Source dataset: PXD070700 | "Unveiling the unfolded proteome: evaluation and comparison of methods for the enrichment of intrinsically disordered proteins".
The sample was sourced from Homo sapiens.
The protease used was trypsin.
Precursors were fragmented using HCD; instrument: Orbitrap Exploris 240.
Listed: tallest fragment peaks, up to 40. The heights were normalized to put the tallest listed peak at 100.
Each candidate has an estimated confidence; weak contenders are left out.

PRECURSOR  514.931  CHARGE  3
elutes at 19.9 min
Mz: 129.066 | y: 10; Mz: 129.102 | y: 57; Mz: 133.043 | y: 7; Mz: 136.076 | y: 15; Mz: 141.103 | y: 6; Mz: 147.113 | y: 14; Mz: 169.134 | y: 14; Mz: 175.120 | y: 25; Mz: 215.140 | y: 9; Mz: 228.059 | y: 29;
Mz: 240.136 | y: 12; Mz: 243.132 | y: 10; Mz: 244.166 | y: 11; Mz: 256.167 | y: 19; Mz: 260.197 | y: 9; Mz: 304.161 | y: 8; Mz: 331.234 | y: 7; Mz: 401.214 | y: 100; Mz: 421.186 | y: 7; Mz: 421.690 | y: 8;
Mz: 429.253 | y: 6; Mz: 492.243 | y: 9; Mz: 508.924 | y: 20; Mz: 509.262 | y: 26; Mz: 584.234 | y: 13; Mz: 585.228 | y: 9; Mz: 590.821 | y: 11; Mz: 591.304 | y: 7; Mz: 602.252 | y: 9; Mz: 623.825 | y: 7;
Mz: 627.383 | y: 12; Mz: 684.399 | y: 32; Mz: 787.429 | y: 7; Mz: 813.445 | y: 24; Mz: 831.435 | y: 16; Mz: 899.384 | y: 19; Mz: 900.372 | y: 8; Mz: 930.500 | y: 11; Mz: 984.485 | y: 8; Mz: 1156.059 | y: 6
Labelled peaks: 175.120 = y1 +R, 304.161 = y2 +E, 401.214 = y3 +P, 627.383 = y5 +IL, 684.399 = y6 +G, 813.445 = y7 +E, 590.821 = y10-H2O 2+, 591.304 = y10-NH3 2+, 584.234 = b5-H2O, 421.186 = b7-H2O 2+, 899.384 = b8-NH3, 508.924 = parent-H2O 3+, 509.262 = parent-H2O 3+ isotope
Suggested sequence: QDTQEKEGILPER
Confidence in the match: almost certain, 99%
Theoretical neutral mass: 1541.7686 Da
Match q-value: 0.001
Protein match: Alpha-endosulfine (ENSA, O43768)
Neutral mass: 1541.771 Da